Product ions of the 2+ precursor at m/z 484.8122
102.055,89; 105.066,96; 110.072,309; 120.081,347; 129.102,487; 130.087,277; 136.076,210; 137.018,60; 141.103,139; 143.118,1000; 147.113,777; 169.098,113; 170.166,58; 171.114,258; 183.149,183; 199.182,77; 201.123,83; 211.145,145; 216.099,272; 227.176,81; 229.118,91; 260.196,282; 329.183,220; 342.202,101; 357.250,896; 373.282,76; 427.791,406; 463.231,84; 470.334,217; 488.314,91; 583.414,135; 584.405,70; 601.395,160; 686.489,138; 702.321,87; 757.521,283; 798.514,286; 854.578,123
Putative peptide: GLSQLIPIK
Assignment confidence: almost certain
PTMs: none; Molecular formula: C45H81N11O12; Calculated monoisotopic mass: 967.6066 Da; Precursor error: +3.3 ppm; Matched intensity: 64%; Observed mass: 967.610 Da
Annotated peaks:
102.055,89 (unknown); 105.066,96 (unknown); 110.072,309 (unknown); 120.081,347 (unknown); 129.102,487 (y1-H2O); 130.087,277 (y1-NH3); 136.076,210 (unknown); 137.018,60 (unknown); 141.103,139 (unknown); 143.118,1000 (a2); 147.113,777 (y1); 169.098,113 (unknown); 170.166,58 (unknown); 171.114,258 (b2); 183.149,183 (int(IP-CO)); 199.182,77 (int(LI-CO)); 201.123,83 (int(LS)); 211.145,145 (int(IP)); 216.099,272 (int(SQ)); 227.176,81 (int(LI)); 229.118,91 (unknown); 260.196,282 (y2); 329.183,220 (int(LSQ)); 342.202,101 (unknown); 357.250,896 (y3); 373.282,76 (unknown); 427.791,406 (unknown); 463.231,84 (unknown); 470.334,217 (y4); 488.314,91 (unknown); 583.414,135 (y5); 584.405,70 (unknown); 601.395,160 (unknown); 686.489,138 (unknown); 702.321,87 (unknown); 757.521,283 (unknown); 798.514,286 (y7); 854.578,123 (unknown)

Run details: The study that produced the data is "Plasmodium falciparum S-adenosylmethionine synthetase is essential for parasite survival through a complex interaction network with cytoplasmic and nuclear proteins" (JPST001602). Conditions of this sample: organism: Plasmodium falciparum; strain: NF54; extract: streptavidin pull-down of biotinylated proteins; method: nanoLC-MS/MS Orbitrap Exploris 480 DDA positive mode. Digested with trypsin. How were the ions fragmented? By HCD.